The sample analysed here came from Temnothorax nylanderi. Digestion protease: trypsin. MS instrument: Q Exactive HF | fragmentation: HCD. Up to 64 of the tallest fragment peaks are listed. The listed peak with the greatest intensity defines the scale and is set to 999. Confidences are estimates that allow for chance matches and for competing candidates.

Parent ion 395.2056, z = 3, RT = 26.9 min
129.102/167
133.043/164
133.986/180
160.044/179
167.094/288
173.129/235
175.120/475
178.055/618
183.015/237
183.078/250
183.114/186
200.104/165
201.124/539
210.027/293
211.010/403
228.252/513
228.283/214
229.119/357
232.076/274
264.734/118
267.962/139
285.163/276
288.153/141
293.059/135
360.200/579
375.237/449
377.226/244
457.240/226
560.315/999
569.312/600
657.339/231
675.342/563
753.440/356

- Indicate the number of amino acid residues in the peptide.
  Number of residues: 10.

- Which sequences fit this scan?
  AQAC(+57.02)AIH(+57.02)SIR
Probability correct: 90%

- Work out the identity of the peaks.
  m/z 175.120: y(1)
m/z 375.237: y(3)
m/z 569.312: y(4)
m/z 285.163: y(4) 2+
m/z 753.440: y(6)
m/z 377.226: y(6) 2+
m/z 457.240: y(7) 2+
m/z 200.104: b(2)
m/z 183.078: b(2)-NH3
m/z 133.043: imm. C(cam)

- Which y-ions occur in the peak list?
  y1, y3, y4, y6 and y7.

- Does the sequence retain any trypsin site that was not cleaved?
  It has none.

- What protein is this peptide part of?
  GILT-like protein 1 (LOC112464403, A0A6J1QXS6, Temnothorax curvispinosus), residues 109 to 118; number of other genes with the same peptide: 1.

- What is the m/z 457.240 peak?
  That's y(7) 2+ at m/z 457.240, in other words the last 7 residues (CAIHSIR), charge 2+.